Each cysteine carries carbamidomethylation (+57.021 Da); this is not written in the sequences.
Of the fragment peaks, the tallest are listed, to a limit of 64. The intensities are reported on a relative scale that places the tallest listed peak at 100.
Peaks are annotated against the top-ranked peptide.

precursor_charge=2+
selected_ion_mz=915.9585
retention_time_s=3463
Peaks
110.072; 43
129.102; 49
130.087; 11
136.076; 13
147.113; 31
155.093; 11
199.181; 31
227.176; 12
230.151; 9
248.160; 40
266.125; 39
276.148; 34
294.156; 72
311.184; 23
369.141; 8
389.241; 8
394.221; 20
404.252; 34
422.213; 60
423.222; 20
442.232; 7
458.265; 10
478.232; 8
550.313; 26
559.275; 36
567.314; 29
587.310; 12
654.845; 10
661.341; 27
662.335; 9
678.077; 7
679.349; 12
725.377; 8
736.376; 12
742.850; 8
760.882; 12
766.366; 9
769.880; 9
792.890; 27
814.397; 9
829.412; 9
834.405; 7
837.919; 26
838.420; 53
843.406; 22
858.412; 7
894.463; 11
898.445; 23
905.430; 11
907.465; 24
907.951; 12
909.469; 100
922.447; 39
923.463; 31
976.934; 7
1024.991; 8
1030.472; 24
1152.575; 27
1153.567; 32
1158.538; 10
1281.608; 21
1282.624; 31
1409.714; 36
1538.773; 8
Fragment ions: 909.469 y9; 294.156 b3; 422.213 b4; 129.102 a2; 110.072 immonium H; 248.160 y2; 922.447 b8; 266.125 internal HQ; 1409.714 y13; 276.148 b3-18; 404.252 y4; 147.113 y1; 567.314 y5; 1152.575 y11; 661.341 b6-18; 837.919 y15(2+); 550.313 b5; 1281.608 y12; 394.221 a4; 136.076 immonium Y; 736.376 b7; 760.882 y14-17(2+); 679.349 b6; 894.463 a8; 130.087 y1-17; 905.430 b8-17; 230.151 y2-18; 829.412 y15-17(2+); 662.335 b6-17; 725.377 y7; 742.850 b14(2+); 834.405 b16-17(2+)
Peptide call: GVHQKEGWPSSAYGVTK, very strong
Modified residues: none; Elemental formula: C82H123N23O25; Calculated mass: 1829.9060 Da; Error: -2.0 ppm; Matched intensity: 62%; Bonds covered: 13 of 16; Organism: Homo sapiens

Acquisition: The sample was taken from Homo sapiens. Conditions of this sample: method: Q Exactive, LC-MS/MS. The proteins underwent trypsin digestion. Fragmentation used: HCD.